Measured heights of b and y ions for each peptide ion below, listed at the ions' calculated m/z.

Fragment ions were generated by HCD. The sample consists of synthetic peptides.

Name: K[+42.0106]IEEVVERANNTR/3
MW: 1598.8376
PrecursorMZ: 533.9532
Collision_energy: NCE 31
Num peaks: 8
284.1969 4 b2
366.1990 2 y6^2
413.2395 1 b3
480.2545 3 y8^2
529.7887 6 y9^2
594.3100 13 y10^2
658.8313 100 y11^2
715.3734 27 y12^2

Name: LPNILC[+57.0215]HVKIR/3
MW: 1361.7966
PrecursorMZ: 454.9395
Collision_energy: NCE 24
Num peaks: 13
175.1190 23 y1
211.1441 19 b2
325.1870 2 b3
406.7316 10 y6^2
416.2980 11 y3
463.2737 10 y7^2
515.3664 13 y4
519.8157 8 y8^2
576.8372 100 y9^2
625.3635 40 y10^2
652.4253 20 y5
812.4559 10 y6
925.5400 2 y7

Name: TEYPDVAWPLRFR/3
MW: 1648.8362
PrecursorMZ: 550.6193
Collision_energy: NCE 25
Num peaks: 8
231.0975 41 b2
394.1609 6 b3
473.2745 2 y7^2
522.8087 10 y8^2
580.3222 5 y9^2
628.8486 100 y10^2
710.3802 94 y11^2
774.9016 6 y12^2

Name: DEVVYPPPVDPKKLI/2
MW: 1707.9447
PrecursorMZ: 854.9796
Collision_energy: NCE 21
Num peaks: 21
245.0768 6 b2
245.1860 1 y2
344.1452 33 b3
373.2809 2 y3
443.2137 61 b4
503.8184 1 y9^2
552.3448 32 y10^2
598.4286 13 y5
606.2770 38 b5
633.8765 22 y11^2
683.4106 9 y12^2
703.3297 5 b6
713.4556 4 y6
732.9449 6 y13^2
789.4323 15 b14^2
797.4662 11 y14^2
1006.6295 9 y9
1103.6823 100 y10
1111.5306 3 b10
1266.7456 15 y11
1365.8141 3 y12